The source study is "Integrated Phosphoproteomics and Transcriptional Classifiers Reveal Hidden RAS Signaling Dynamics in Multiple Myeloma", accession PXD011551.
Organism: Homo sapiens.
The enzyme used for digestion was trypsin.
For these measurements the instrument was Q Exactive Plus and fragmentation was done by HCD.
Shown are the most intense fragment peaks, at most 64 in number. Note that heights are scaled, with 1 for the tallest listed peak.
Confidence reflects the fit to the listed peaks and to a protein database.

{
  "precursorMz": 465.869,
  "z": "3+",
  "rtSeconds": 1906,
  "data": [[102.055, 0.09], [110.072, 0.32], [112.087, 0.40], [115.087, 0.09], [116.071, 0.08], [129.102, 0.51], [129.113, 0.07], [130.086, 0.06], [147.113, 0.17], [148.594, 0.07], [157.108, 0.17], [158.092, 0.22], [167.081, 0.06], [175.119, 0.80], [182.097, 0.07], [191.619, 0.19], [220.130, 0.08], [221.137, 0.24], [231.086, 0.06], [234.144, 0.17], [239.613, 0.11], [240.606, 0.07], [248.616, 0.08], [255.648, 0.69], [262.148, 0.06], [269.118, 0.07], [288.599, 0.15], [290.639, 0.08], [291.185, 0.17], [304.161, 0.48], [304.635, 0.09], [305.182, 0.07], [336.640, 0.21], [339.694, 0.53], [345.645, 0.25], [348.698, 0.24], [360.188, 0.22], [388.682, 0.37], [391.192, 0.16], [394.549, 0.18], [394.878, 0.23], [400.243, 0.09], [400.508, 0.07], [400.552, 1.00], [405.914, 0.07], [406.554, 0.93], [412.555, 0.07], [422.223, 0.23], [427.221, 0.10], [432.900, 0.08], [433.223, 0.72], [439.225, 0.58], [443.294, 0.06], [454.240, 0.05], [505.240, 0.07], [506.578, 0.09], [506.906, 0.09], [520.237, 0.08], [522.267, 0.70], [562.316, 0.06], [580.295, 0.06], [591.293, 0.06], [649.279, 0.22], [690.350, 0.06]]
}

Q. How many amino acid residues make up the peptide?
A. Its length is 10 residues.

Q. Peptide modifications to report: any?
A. Reportable modification: yes; phosphorylation on S4 and phosphorylation on S6.

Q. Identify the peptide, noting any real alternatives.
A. RQRS(ph)VS(ph)PYSR
Probability: 0.99

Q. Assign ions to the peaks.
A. 175.119 (y1), 262.148 (y2), 522.267 (y4), 221.137 (b3++), 304.635 (b4++), 157.108 (y1-H2O), 158.092 (y1-NH3), 505.240 (y4-NH3), 591.293 (y5-H3PO4), 690.350 (y6-H3PO4), 255.648 (b4-H3PO4++), 305.182 (b5-H3PO4++), 388.682 (b6-H3PO4++), 129.113 (a1), 112.087 (imm R-NH3)

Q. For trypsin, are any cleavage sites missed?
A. 2 (after R1 and R3).

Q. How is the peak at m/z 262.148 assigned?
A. The peak at m/z 262.148 comes from y2, that is, the last 2 residues (SR), charge 1+.

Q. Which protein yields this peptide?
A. Cyclin-dependent kinase 12 (CDK12, Q9NYV4), residues 298 to 307.

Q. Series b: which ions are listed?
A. b3 and b4.